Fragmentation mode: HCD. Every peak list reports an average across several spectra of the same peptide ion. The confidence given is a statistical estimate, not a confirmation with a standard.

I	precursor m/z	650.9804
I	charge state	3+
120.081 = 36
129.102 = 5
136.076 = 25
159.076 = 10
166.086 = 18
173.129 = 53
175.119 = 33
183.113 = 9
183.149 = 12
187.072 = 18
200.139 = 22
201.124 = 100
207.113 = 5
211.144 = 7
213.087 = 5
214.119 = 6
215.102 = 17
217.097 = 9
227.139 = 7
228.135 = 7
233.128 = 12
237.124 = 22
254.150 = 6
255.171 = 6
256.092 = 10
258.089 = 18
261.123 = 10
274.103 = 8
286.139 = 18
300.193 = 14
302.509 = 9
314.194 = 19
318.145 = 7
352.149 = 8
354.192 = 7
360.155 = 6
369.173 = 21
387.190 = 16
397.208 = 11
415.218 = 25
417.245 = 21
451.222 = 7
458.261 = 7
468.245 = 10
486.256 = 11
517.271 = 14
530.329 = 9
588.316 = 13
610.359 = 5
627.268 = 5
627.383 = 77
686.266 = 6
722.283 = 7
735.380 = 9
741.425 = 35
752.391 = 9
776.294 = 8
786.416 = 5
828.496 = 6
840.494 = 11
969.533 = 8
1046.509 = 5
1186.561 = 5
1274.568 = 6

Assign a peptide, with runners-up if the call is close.
FSTPC(cam)EPYEVNPILER, near certain

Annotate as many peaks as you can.
immonium F: 120.081
immonium Y: 136.076
y1: 175.119
a2: 207.113
b2-H2O: 217.097
int(STP): 286.139
y5++: 314.194
b3-H2O: 318.145
y3: 417.245
y4: 530.329
y5-NH3: 610.359
y5: 627.383
b6: 722.283
y6: 741.425
int(PC(cam)EPYE): 776.294
y7: 840.494
y8: 969.533

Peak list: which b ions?
b6.

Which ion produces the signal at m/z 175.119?
The peak at m/z 175.119 is the ion y1, which here means the last residue (R), charge 1+.